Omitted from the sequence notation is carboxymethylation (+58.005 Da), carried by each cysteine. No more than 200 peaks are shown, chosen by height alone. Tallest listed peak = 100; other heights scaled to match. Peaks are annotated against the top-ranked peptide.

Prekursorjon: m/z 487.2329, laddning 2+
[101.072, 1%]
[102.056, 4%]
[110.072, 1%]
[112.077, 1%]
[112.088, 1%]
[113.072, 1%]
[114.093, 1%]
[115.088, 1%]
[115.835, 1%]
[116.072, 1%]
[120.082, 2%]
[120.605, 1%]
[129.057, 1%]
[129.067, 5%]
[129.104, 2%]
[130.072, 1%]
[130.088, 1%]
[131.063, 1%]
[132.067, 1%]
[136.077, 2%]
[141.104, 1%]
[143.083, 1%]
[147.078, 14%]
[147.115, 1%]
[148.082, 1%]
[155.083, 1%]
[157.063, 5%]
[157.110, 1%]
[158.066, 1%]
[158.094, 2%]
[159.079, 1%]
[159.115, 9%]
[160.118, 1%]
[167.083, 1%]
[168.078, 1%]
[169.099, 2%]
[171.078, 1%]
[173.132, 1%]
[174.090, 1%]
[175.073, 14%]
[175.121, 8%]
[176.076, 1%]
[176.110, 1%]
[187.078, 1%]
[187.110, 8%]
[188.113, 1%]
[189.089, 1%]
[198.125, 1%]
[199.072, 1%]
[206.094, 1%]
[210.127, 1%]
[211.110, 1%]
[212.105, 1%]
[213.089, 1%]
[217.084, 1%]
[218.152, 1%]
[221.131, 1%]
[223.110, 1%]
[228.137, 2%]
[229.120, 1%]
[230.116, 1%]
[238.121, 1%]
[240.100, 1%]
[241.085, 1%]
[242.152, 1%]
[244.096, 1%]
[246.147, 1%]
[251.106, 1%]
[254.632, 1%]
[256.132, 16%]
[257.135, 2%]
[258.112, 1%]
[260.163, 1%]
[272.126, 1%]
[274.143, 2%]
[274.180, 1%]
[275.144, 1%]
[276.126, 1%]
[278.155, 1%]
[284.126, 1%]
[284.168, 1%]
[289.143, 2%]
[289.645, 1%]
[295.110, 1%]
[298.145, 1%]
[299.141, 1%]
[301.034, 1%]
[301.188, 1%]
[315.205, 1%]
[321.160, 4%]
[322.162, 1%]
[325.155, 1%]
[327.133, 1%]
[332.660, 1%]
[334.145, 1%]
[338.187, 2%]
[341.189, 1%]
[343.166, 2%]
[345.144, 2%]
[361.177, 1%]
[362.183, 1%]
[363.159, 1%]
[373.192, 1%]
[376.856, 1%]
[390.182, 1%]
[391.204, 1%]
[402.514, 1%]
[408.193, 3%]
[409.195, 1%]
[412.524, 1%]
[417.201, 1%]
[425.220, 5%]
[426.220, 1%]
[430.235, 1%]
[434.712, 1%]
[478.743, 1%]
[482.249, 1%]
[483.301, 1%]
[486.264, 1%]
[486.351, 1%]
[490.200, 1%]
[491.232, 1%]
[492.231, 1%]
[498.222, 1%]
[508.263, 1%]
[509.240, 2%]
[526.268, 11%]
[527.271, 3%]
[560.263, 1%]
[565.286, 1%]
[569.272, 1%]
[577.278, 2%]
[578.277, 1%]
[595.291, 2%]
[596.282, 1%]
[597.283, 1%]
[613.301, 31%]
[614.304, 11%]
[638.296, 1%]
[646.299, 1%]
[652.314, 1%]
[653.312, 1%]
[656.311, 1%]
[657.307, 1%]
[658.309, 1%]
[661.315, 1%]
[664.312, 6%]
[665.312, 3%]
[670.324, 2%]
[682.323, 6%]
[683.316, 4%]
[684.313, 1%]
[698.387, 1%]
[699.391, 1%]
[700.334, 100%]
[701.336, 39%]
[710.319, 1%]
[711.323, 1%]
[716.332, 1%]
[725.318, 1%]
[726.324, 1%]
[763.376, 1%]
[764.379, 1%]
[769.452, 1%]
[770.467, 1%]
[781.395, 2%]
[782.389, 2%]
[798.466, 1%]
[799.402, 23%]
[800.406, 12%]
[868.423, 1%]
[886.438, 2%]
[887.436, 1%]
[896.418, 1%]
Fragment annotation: Imm-R-NH3 at 112.088 | Imm-Y at 136.077 | a2 at 147.078 | a2 isotope at 148.082 | b2-H2O at 157.063 | y1-H2O at 157.110 | b2-H2O isotope at 158.066 | y1-NH3 at 158.094 | internal SV-CO at 159.115 | internal SV-CO isotope at 160.118 | internal SV-H2O at 169.099 | internal ST-H2O at 171.078 | b2 at 175.073 | y1 at 175.121 | b2 isotope at 176.076 | internal SV at 187.110 | internal SV isotope at 188.113 | internal ST at 189.089 | internal SY-CO at 223.110 | a3 at 246.147 | internal SY at 251.106 | y4-H2O^2+ at 254.632 | b3-H2O at 256.132 | b3-H2O isotope at 257.135 | b3 at 274.143 | b3 isotope at 275.144 | y2-NH3 at 321.160 | y2-NH3 isotope at 322.162 | y2 at 338.187 | b4-H2O at 343.166 | b4 at 361.177 | b4 isotope at 362.183 | y7-H2O^2+ at 391.204 | y3-NH3 at 408.193 | y3-NH3 isotope at 409.195 | y3 at 425.220 | y3 isotope at 426.220 | y8-H2O^2+ at 434.712 | y4-NH3 at 509.240 | y4 at 526.268 | y4 isotope at 527.271 | y5-H2O at 595.291 | y5 at 613.301 | y5 isotope at 614.304 | y6-H2O at 682.323 | y6 at 700.334 | y6 isotope at 701.336 | y7-H2O at 781.395 | y7 at 799.402 | y7 isotope at 800.406 | y8-H2O at 868.423 | y8 at 886.438 | y8 isotope at 887.436
Best candidate: SSVSSTSYR, near certain
Elemental formula: C39H64N12O17 | Calculated mass: 972.4512 Da | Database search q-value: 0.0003 | Precursor neutral mass: 972.451 Da | Residues the ladder does not order: none

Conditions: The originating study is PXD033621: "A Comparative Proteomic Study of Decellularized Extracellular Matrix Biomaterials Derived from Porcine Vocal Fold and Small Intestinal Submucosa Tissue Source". The material is from Sus scrofa. Conditions of this sample: material: small intestinal submucosa; treatment: decellularized (commercial). Proteins were digested with trypsin. Source instrument: Orbitrap Fusion.